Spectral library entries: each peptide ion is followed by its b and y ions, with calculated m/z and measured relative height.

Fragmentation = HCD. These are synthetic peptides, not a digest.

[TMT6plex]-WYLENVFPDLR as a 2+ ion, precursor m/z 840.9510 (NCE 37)
175.119[18] = y1
288.203[100] = y2
416.250[20] = b1
500.283[5] = y4
579.313[18] = b2
647.351[3] = y5
692.397[11] = b3
821.440[15] = b4
860.462[8] = y7
935.482[25] = b5
989.505[5] = y8
1034.551[15] = b6
1102.589[6] = y9
1181.619[7] = b7
1265.652[10] = y10
1393.699[8] = b9

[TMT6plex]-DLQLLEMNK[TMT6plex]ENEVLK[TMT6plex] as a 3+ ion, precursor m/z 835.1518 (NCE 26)
345.197[58] = b1
376.276[63] = y1
458.281[35] = b2
489.360[48] = y2
586.340[45] = b3
588.428[38] = y3
659.411[24] = y7++
699.424[38] = b4
716.432[34] = y8++
772.450[51] = b9++
781.952[100] = y9++
812.508[32] = b5
846.474[51] = y10++
893.992[25] = b11++
903.016[56] = y11++
941.551[42] = b6
958.514[64] = b12++
959.558[53] = y12++
960.556[28] = y6
1008.048[44] = b13++
1023.587[32] = y13++
1064.590[43] = b14++
1080.129[47] = y14++

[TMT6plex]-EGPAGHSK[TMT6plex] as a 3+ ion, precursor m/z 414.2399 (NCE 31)
300.687[26] = y3++
329.198[6] = y4++
359.213[9] = b1
376.276[24] = y1
389.706[10] = b6++
413.243[2] = y6++
416.234[28] = b2
433.222[7] = b7++
441.753[7] = y7++
463.308[100] = y2
584.324[26] = b4
600.367[4] = y3
641.346[69] = b5
657.388[7] = y4
728.425[5] = y5

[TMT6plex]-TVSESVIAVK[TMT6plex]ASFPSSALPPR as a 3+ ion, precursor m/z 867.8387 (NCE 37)
175.119[59] = y1
272.172[14] = y2
331.218[88] = b1
369.224[96] = y3
430.286[40] = b2
482.309[19] = y4
517.318[26] = b3
553.346[8] = y5
640.378[11] = y6
646.361[60] = b4
727.410[9] = y7
733.393[87] = b5
736.958[68] = b10++
743.933[30] = y12++
772.477[42] = b11++
793.467[35] = y13++
815.993[43] = b12++
824.462[91] = y8
828.985[30] = y14++
832.461[100] = b6
885.527[18] = y15++
889.527[40] = b13++
935.062[6] = y16++
945.545[72] = b7
971.531[34] = y9
978.578[11] = y17++
981.569[8] = b15++
1016.583[68] = b8
1025.085[18] = b16++
1043.099[9] = y18++
1058.563[61] = y10
1060.604[28] = b17++
1086.615[23] = y19++
1115.651[34] = b9
1117.146[14] = b18++
1129.600[79] = y11
1136.149[10] = y20++
1214.199[12] = b20++
1486.858[34] = y12
1585.926[19] = y13
1656.964[34] = y14
1770.047[12] = y15
1956.148[5] = y17

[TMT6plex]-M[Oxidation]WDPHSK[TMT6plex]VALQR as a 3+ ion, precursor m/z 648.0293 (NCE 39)
175.119[13] = y1
303.178[2] = y2
377.206[2] = b1
416.262[2] = y3
472.316[2] = y6++
487.299[3] = y4
515.832[6] = y7++
584.362[7] = y8++
586.367[2] = y5
632.888[100] = y9++
678.312[10] = b3
690.401[1] = y10++
783.441[2] = y11++
1030.657[3] = y7

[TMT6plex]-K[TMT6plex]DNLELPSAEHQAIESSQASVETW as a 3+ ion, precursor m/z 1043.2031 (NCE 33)
205.097[80] = y1
306.145[100] = y2
351.731[35] = b2++
408.753[6] = b3++
435.187[10] = y3
465.295[5] = b4++
529.816[60] = b5++
586.358[86] = b6++
587.428[10] = b1
634.884[10] = b7++
678.400[13] = b8++
702.455[22] = b2
713.919[14] = b9++
778.440[65] = b10++
846.970[64] = b11++
910.999[78] = b12++
929.582[9] = b4
946.518[82] = b13++
1003.060[52] = b14++
1058.625[39] = b5
1067.581[52] = b15++
1111.097[10] = b16++
1154.613[12] = b17++
1171.709[53] = b6
1218.642[21] = b18++
1254.161[19] = b19++
1297.677[16] = b20++
1347.211[9] = b21++
1411.732[13] = b22++
1555.873[10] = b10

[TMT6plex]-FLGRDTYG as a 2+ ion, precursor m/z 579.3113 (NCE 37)
239.103[59] = y2
340.150[3] = y3
352.226[30] = b4++
377.239[55] = b1
409.740[100] = b5++
460.264[27] = b6++
490.323[43] = b2
541.795[20] = b7++
547.344[33] = b3
611.278[6] = y5
668.300[23] = y6
781.384[42] = y7

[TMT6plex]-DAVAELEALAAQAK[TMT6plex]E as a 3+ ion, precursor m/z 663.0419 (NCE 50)
345.197[14] = b1
416.234[32] = b2
505.318[1] = y2
515.303[46] = b3
576.355[12] = y3
586.340[50] = b4
715.382[100] = b5
775.451[5] = y5
828.466[18] = b6
846.488[4] = y6
957.509[10] = b7
1028.546[2] = b8

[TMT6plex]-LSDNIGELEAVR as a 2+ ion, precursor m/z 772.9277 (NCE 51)
175.119[100] = y1
274.187[10] = y2
343.254[42] = b1
345.224[24] = y3
430.286[16] = b2
474.267[6] = y4
545.313[77] = b3
587.351[10] = y5
659.356[69] = b4
716.394[1] = y6
772.440[9] = b5
773.415[4] = y7
829.462[15] = b6
886.499[1] = y8
958.504[11] = b7
1000.542[3] = y9

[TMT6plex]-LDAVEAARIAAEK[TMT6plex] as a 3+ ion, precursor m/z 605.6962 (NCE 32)
376.276[25] = y1
458.281[50] = b2
528.306[50] = b8++
529.830[100] = y8++
576.355[50] = y3
647.393[50] = y4
679.404[75] = y11++
736.917[25] = y12++
757.429[50] = b5